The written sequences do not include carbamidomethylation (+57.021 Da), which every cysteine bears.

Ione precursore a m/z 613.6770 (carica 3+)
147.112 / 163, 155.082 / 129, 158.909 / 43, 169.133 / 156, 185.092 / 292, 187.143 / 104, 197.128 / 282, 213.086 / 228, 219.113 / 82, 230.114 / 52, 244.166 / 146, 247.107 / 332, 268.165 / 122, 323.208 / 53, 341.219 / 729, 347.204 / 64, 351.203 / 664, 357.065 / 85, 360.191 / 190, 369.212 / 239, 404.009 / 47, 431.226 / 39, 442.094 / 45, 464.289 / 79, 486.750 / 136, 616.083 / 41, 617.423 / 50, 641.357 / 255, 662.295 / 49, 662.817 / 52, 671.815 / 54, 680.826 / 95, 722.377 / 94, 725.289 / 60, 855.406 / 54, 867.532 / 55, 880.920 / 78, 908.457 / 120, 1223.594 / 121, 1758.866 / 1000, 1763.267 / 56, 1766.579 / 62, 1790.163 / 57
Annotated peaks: y1 = 147.112 | a2 = 219.113 | y2 = 244.166 | b2 = 247.107 | y3-H2O = 323.208 | y3 = 341.219 | b3 = 360.191 | y7-NH3(2+) = 369.212 | b8(2+) = 486.750 | y6 = 641.357 | y8 = 867.532
Rank 1: (+26.02)-YGLIYHAQLITQAPPK (low)
Measured neutral mass: 1838.009 Da

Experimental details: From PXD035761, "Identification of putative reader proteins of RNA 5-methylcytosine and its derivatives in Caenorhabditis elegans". The analysed material came from Caenorhabditis elegans. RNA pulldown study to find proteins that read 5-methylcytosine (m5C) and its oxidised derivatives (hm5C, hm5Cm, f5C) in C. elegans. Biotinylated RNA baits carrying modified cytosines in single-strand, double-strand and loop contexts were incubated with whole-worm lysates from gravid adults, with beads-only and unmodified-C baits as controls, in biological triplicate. Experimental condition: material: whole worm lysate, RNA bait pulldown; time: gravid adult; medium: NGM plates with E. coli HB101. The peptides result from digestion with trypsin. MS used: Q Exactive. Charge deconvolution was applied to those fragments whose charge was readable.